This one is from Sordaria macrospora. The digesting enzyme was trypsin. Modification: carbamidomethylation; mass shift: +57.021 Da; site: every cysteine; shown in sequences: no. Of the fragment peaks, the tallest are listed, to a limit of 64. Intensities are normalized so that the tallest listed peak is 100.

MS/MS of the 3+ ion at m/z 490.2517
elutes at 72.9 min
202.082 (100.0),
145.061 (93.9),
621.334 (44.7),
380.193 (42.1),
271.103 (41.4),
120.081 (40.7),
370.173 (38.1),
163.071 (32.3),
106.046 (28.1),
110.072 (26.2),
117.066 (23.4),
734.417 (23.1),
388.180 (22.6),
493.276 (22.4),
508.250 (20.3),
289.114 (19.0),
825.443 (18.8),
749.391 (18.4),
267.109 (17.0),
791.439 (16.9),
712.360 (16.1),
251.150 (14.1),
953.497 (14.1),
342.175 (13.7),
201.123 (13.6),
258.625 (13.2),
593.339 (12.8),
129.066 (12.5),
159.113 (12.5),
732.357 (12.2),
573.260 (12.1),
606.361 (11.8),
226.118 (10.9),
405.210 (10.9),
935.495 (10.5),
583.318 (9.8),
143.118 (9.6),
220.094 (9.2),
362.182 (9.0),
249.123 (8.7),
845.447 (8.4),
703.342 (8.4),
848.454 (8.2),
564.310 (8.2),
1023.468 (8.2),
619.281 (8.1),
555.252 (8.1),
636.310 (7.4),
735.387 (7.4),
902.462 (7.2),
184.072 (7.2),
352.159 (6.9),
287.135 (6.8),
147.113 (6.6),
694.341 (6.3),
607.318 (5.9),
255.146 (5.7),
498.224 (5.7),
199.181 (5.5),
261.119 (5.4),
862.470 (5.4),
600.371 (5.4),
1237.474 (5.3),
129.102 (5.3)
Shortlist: {"SGGSVQGAIEHLLGGS": 0.99}
Chemical formula: C61H101N19O23
Theoretical neutral mass: 1467.7318 Da
Share of listed intensity explained: 58%
Species: Sordaria macrospora
Neutral mass: 1467.733 Da
Identified fragments: 110.072 (imm H), 117.066 (a2), 129.066 (internal-GA), 145.061 (b2), 163.071 (y2), 184.072 (b3-H2O), 202.082 (b3), 220.094 (y3), 251.150 (internal-HL), 261.119 (a4), 267.109 (internal-EH), 271.103 (b4-H2O), 289.114 (b4), 362.182 (internal-IEH-H2O), 370.173 (b5-H2O), 380.193 (internal-IEH), 388.180 (b5), 493.276 (internal-IEHL), 498.224 (b6-H2O), 555.252 (b7-H2O), 573.260 (b7), 583.318 (y6), 694.341 (y7-H2O), 712.360 (y7), 825.443 (y8), 935.495 (y10-H2O), 953.497 (y10)